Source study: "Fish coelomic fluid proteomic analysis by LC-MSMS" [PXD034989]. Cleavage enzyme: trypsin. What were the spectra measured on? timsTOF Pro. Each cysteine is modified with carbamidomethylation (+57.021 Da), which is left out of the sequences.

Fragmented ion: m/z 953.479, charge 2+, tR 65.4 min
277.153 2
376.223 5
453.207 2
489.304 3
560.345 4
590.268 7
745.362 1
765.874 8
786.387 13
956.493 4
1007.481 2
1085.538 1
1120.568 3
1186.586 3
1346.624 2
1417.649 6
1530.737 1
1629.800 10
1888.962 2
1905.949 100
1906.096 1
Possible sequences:
- YIVLACTEGLPVHYDR (0.99)
PTMs: only the fixed ones | Chemical formula: C86H132N22O25S | Intensity explained: 97% | Backbone bonds with an ion: 11 of 15 | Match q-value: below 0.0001 | From protein: Ribonuclease A-domain domain-containing protein (A0A8C1QXF0) | Location: 98-113 | Precursor neutral mass: 1904.943 Da | Order taken from the database: Y1-I2, P11-V12, Y14-R16
Peaks accounted for:
- 277.153: b2
- 376.223: b3
- 453.207: y3
- 489.304: b4
- 560.345: b5
- 590.268: y4
- 765.874: y13++
- 786.387: y6
- 956.493: y8
- 1007.481: b9
- 1085.538: y9
- 1120.568: b10
- 1186.586: y10
- 1346.624: y11
- 1417.649: y12
- 1530.737: y13
- 1629.800: y14
- 1905.949: parent